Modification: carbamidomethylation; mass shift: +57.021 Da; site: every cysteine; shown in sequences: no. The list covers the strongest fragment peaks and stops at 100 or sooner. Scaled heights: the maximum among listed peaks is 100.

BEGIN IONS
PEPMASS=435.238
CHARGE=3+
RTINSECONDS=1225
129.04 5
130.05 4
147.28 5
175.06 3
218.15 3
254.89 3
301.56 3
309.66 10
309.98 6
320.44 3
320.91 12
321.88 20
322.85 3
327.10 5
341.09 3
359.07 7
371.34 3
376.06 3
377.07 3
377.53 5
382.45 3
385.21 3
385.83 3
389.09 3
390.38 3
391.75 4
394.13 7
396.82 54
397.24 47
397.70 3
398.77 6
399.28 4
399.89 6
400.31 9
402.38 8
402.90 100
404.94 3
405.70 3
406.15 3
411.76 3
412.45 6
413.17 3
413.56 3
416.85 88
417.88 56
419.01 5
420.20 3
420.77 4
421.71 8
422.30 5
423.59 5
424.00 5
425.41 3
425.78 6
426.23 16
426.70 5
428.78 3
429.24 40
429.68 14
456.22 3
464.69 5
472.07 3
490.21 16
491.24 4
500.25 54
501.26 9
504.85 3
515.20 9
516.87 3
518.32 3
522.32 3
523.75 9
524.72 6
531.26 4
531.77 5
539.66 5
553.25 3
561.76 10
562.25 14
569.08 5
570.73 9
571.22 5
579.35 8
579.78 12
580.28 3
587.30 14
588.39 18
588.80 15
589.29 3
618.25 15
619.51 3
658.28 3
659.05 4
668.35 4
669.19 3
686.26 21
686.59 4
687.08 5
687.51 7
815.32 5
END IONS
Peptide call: DRIDSVKNTQK, 0.99
Modifications: none
Formula: C53H94N18O20
Monoisotopic mass: 1302.6892 Da
Intensity explained: 37%
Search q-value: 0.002
Precursor neutral mass: 1302.692 Da
Assignments:
402.90 → y7 2+
500.25 → b4
396.82 → y10 3+
429.24 → p-H2O 3+
686.26 → b6
490.21 → y4
618.25 → y5
587.30 → b5
579.78 → b10 2+
309.66 → y5 2+
515.20 → b9 2+
501.26 → b4 M+1
570.73 → b10-NH3 2+ or b10-H2O 2+
491.24 → y4 M+1
385.21 → b3

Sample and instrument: The sample was sourced from Arabidopsis thaliana. Sample details: strain: Col-0; material: seedlings; time: 12 days growth; extract: Strep-Tactin affinity purification of TST-AGO1 complexes. Digestion was done with trypsin. Fragmentation by CID; spectra measured on Orbitrap Fusion. Fragment tolerance: 0.5 m/z.